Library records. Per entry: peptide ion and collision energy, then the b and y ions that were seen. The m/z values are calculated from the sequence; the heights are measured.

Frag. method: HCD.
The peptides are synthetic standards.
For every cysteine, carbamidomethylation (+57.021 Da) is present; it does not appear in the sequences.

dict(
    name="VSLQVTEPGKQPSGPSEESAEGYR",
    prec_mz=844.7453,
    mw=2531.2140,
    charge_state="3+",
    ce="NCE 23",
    mz=[175.119,187.108,300.192,395.204,428.250,524.246,527.319,562.746,584.322,591.257,595.283,628.366,632.848,676.364,682.315,683.299,704.875,747.329,757.409,811.358,811.376,839.887,854.462,888.413,925.960,940.401,952.935,1003.458,1027.433,1039.578,1052.993,1117.022,1124.485,1167.637,1173.564,1181.507,1217.080,1268.539,1351.722,1365.592,1408.743,1493.650],
    intensity=[2,4,2,3,23,1,15,10,4,6,2,3,1,1,4,23,1,3,12,7,7,3,1,100,1,2,14,54,1,1,27,9,5,7,2,5,2,3,1,11,2,1],
    label=["y(1)","b(2)","b(3)","y(3)","b(4)","y(4)","b(5)","y(10)²⁺","b(11)²⁺","y(11)²⁺","y(5)","b(6)","b(12)²⁺","b(13)²⁺","y(6)","y(13)²⁺","b(14)²⁺","y(14)²⁺","b(7)","y(7)","y(15)²⁺","y(16)²⁺","b(8)","y(17)²⁺","b(18)²⁺","y(8)","y(18)²⁺","y(19)²⁺","y(9)","b(10)","y(20)²⁺","y(21)²⁺","y(10)","b(11)","y(22)²⁺","y(11)","y(23)²⁺","y(12)","b(13)","y(13)","b(14)","y(14)"]
)

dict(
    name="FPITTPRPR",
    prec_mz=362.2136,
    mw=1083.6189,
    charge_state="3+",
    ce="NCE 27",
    mz=[136.589,175.119,245.128,263.166,272.172,313.690,358.213,364.214,420.756,428.273,469.283,525.326,626.373,727.421,840.505],
    intensity=[1,2,3,4,3,4,1,51,88,1,100,6,3,8,1],
    label=["y(2)²⁺","y(1)","b(2)","y(4)²⁺","y(2)","y(5)²⁺","b(3)","y(6)²⁺","y(7)²⁺","y(3)","y(8)²⁺","y(4)","y(5)","y(6)","y(7)"]
)

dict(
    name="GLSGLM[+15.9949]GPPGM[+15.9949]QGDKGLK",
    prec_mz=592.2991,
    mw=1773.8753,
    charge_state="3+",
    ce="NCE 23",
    mz=[147.113,171.113,223.160,258.145,315.166,428.250,445.313,475.242,523.769,572.295,575.286,600.806,632.307,674.323,730.865,745.420,759.376,802.892],
    intensity=[2,22,1,12,5,9,3,1,3,21,9,59,3,67,12,4,32,100],
    label=["y(1)","b(2)","y(4)²⁺","b(3)","b(4)","b(5)","y(4)","y(9)²⁺","y(10)²⁺","y(11)²⁺","b(6)","y(12)²⁺","b(7)","y(13)²⁺","y(14)²⁺","y(7)","y(15)²⁺","y(16)²⁺"]
)

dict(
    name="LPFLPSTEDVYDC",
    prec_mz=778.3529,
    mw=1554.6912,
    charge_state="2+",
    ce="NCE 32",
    mz=[179.048,211.144,294.075,358.213,457.139,471.297,568.349,655.381,756.429,885.472,1000.499,1085.409,1099.567,1262.630,1377.657],
    intensity=[100,6,88,29,17,16,2,3,2,4,28,2,16,2,5],
    label=["y(1)","b(2)","y(2)","b(3)","y(3)","b(4)","b(5)","b(6)","b(7)","b(8)","b(9)","y(9)","b(10)","b(11)","b(12)"]
)

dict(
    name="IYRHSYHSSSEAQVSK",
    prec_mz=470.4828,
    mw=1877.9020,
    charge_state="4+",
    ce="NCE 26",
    mz=[147.113,167.110,231.140,234.145,266.658,285.661,319.828,333.213,348.839,374.695,377.849,406.860,449.874,461.272,461.727,473.553,479.238,516.239,522.754,532.309,534.925,566.270,589.280,609.786,655.305,661.352,674.307,709.826,748.384,773.855,820.410,823.390,835.416,957.469],
    intensity=[16,2,4,40,10,6,5,52,8,2,13,7,33,29,35,15,24,2,15,45,1,17,24,23,5,15,100,58,17,19,9,2,2,2],
    label=["y(1)","y(3)²⁺","y(4)²⁺","y(2)","y(5)²⁺","b(4)²⁺","b(7)³⁺","y(3)","b(8)³⁺","y(7)²⁺","b(9)³⁺","b(10)³⁺","b(11)³⁺","y(4)","y(9)²⁺","b(12)³⁺","b(7)²⁺","b(13)³⁺","b(8)²⁺","y(5)","y(14)³⁺","b(9)²⁺","y(15)³⁺","b(10)²⁺","y(12)²⁺","y(6)","b(11)²⁺","b(12)²⁺","y(7)","b(13)²⁺","b(6)","b(14)²⁺","y(8)","b(7)"]
)

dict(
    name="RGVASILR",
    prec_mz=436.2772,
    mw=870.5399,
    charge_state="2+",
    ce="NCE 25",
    mz=[175.119,471.267,559.356,584.352,658.425,697.436,715.446],
    intensity=[94,11,10,64,4,100,57],
    label=["y(1)","b(5)","y(5)","b(6)","y(6)","b(7)","y(7)"]
)

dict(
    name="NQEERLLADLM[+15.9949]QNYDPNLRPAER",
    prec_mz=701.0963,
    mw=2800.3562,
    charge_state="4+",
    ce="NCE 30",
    mz=[175.119,243.109,372.151,385.693,428.243,442.235,472.251,476.770,534.283,535.267,540.591,578.286,591.809,615.815,657.295,665.327,672.836,729.356,736.866,770.379,810.383,810.745,853.759,866.925,883.463,924.439,952.532,954.500,959.957,1069.527,1182.611,1329.647],
    intensity=[7,10,3,3,5,3,3,100,12,21,7,6,3,25,3,4,39,7,48,8,20,3,12,3,10,7,4,9,5,19,8,4],
    label=["y(1)","b(2)","b(3)","b(6)²⁺","y(7)²⁺","b(7)²⁺","y(4)","y(8)²⁺","y(9)²⁺","b(9)²⁺","y(13)³⁺","y(14)³⁺","b(10)²⁺","y(10)²⁺","b(5)","b(11)²⁺","y(11)²⁺","b(12)²⁺","y(12)²⁺","b(6)","y(13)²⁺","y(20)³⁺","y(21)³⁺","y(14)²⁺","b(7)","y(15)²⁺","y(8)","b(8)","y(16)²⁺","b(9)","b(10)","b(11)"]
)

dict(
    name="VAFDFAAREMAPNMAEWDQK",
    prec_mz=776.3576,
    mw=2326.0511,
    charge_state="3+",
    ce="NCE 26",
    mz=[147.113,171.113,275.171,390.198,433.208,559.750,576.278,605.290,705.320,838.880,874.398,907.398,947.932,1005.446,1007.495,1021.441,1078.980,1114.499,1118.494,1138.535,1189.531,1209.572],
    intensity=[28,47,15,10,9,99,30,13,34,25,60,13,37,58,51,16,100,35,55,25,16,86],
    label=["y(1)","b(2)","y(2)","y(3)","b(4)","y(9)²⁺","y(4)","b(11)²⁺","y(5)","y(14)²⁺","y(15)²⁺","y(7)","y(16)²⁺","y(17)²⁺","b(9)","y(8)","y(18)²⁺","y(19)²⁺","y(9)","b(10)","y(10)","b(11)"]
)

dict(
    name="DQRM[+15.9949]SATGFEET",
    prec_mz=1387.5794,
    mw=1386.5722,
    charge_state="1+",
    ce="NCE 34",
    mz=[244.093,378.151,400.194,547.229,634.261,683.288,754.325,841.357,1139.479,1268.521,1272.552],
    intensity=[20,5,58,10,5,14,9,7,13,13,100],
    label=["b(2)","y(3)","b(3)","b(4)","b(5)","y(6)","y(7)","y(8)","b(10)","b(11)","y(11)"]
)

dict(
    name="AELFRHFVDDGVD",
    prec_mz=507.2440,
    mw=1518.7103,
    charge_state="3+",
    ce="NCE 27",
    mz=[134.045,201.087,233.113,314.171,377.703,451.238,500.772,558.285,615.799,617.341,644.309,693.844,754.399,901.468,1000.536,1287.612],
    intensity=[45,3,1,2,1,7,7,6,11,1,100,10,4,2,1,4],
    label=["y(1)","b(2)","y(2)","b(3)","b(6)²⁺","b(7)²⁺","b(8)²⁺","b(9)²⁺","b(10)²⁺","b(5)","b(11)²⁺","b(12)²⁺","b(6)","b(7)","b(8)","b(11)"]
)

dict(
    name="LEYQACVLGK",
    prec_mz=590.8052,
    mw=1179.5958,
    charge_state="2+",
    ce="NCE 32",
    mz=[147.113,204.134,243.134,317.218,388.210,406.197,416.287,469.742,534.256,534.263,576.317,605.293,647.354,765.324,775.413,864.392,938.476,977.476,1067.519],
    intensity=[7,36,100,32,3,6,16,12,2,2,30,2,94,1,39,2,94,1,20],
    label=["y(1)","y(2)","b(2)","y(3)","y(7)²⁺","b(3)","y(4)","y(8)²⁺","b(4)","y(9)²⁺","y(5)","b(5)","y(6)","b(6)","y(7)","b(7)","y(8)","b(8)","y(9)"]
)

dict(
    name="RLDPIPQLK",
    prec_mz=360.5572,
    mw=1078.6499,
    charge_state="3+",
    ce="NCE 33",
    mz=[147.113,243.158,260.197,270.192,298.182,385.219,388.255,482.272,485.308,595.356],
    intensity=[11,7,21,12,1,100,5,84,64,2],
    label=["y(1)","y(4)²⁺","y(2)","b(2)","b(5)²⁺","b(3)","y(3)","b(4)","y(4)","b(5)"]
)

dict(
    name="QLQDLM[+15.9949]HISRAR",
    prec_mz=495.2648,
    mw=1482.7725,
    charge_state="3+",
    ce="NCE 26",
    mz=[175.119,242.150,301.690,370.220,443.737,500.279,557.793,619.819,621.822,678.364,739.432,745.355],
    intensity=[8,18,2,16,19,39,71,9,100,33,9,4],
    label=["y(1)","b(2)","y(5)²⁺","y(6)²⁺","y(7)²⁺","y(8)²⁺","y(9)²⁺","b(10)²⁺","y(10)²⁺","y(11)²⁺","y(6)","b(6)"]
)